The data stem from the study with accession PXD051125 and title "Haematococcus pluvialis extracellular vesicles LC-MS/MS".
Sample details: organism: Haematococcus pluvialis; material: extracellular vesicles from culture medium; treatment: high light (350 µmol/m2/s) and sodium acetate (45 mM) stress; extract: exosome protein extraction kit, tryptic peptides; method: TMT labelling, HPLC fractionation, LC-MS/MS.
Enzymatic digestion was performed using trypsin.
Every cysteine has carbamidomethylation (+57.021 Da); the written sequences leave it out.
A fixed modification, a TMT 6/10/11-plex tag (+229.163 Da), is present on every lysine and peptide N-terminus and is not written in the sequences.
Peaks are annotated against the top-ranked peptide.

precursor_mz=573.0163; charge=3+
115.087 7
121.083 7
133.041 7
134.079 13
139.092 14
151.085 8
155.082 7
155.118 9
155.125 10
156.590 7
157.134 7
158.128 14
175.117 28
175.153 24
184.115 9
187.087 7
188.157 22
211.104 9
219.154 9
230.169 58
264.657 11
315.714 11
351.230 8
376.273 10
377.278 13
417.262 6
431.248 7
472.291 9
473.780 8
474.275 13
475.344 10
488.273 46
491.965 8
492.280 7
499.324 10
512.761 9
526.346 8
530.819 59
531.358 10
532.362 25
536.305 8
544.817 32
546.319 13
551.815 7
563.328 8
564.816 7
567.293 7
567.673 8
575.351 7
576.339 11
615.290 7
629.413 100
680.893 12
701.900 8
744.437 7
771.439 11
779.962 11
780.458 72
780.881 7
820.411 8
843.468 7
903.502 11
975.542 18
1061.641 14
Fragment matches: {"immonium C(cam)": 133.041, "whole tag": 230.169, "y1": 376.273, "b3++": 431.248, "y2": 475.344, "b4++": 488.273, "y3": 532.362, "b5-NH3++": 536.305, "b5++": 544.817, "y4": 629.413, "b4": 975.542}
Candidates:
* KNCNLPGVK, very strong, 99%
Elemental formula: C67[13C]12H136N17[15N]3O19S; Monoisotopic mass: 1716.0325 Da; Mass error: -3.2 ppm; Share of listed intensity explained: 33%; Bonds covered: 6 of 8; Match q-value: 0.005